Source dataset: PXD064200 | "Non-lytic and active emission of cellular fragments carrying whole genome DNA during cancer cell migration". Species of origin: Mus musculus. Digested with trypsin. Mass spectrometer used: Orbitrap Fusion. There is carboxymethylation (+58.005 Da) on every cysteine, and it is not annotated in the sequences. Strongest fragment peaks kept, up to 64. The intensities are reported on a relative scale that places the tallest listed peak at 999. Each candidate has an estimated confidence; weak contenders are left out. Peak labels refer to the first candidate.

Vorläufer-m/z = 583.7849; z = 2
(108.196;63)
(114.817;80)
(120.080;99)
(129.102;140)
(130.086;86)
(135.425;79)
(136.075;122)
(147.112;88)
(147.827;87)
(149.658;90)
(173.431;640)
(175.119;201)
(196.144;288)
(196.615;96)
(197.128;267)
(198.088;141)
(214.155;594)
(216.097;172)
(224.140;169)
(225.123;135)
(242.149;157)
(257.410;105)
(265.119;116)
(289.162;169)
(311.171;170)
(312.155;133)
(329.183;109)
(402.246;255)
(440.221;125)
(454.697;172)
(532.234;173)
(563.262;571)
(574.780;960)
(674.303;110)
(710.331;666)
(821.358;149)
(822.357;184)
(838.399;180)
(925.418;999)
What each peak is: 175.119 y1+ +R, 289.162 y2+ +N, 402.246 y3+ +L, 563.262 y4+ +C, 710.331 y5+ +F, 925.418 y7+ +SQ, 242.149 b2+ +QL, 329.183 b3+ +S, 821.358 y6-NH3+, 454.697 y7-NH3++, 224.140 b2-H2O+, 225.123 b2-NH3+, 311.171 b3-H2O+, 312.155 b3-NH3+, 214.155 a2+, 574.780 p-H2O++, 198.088 internal SQ-H2O, 216.097 internal SQ, 120.080 immonium F
Rank 1: QLSQFCLNR
Posterior probability: 0.99
Modified residues: only the fixed ones | Formula: C49H79N15O16S | Theoretical neutral mass: 1165.5550 Da | Share of listed intensity explained: 66% | Backbone bonds with an ion: 7 of 8 | Organism: Mus musculus | Neutral mass: 1165.555 Da | Order not fixed by the main ion series: Q1-L2